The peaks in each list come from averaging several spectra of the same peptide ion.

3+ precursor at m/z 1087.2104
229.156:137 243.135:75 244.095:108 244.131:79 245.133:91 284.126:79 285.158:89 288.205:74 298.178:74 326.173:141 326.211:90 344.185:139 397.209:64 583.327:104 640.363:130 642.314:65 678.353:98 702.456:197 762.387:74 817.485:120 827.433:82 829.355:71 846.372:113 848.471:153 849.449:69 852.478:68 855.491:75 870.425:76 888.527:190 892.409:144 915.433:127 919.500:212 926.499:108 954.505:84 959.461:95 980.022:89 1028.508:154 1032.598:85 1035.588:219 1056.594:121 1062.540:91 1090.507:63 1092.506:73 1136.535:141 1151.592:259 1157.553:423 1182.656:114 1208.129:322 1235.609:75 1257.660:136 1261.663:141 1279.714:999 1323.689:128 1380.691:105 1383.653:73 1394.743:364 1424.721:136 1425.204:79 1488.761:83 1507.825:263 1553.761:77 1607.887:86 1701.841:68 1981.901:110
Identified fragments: 678.353 y_6, 848.471 y_8 +GL, 919.500 y_9 +A, 1032.598 y_10 +I, 1261.663 y_12 +ND, 1488.761 y_14 +NL, 915.433 b_7, 1028.508 b_8 +L, 1157.553 b_9 +E, 1383.653 b_11 +PE, 1553.761 b_13 +VA, 855.491 y_9-CH4SO
Best match: HLAEFWMLEPEVAFANLNDIAGLAEAM[Oxidation]LK
How sure: 90%
PTMs: oxidation on M27; Molecular formula: C149H227N35O43S2; Calculated mass: 3258.6093 Da; Matched intensity: 19%; Backbone bonds with an ion: 11 of 28; Protein: Asparagine--tRNA ligase (asnS, P0A8M0); Location: 243-271; Taxon: Escherichia coli

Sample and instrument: The sample is from Escherichia coli. MS/MS fragmentation: HCD.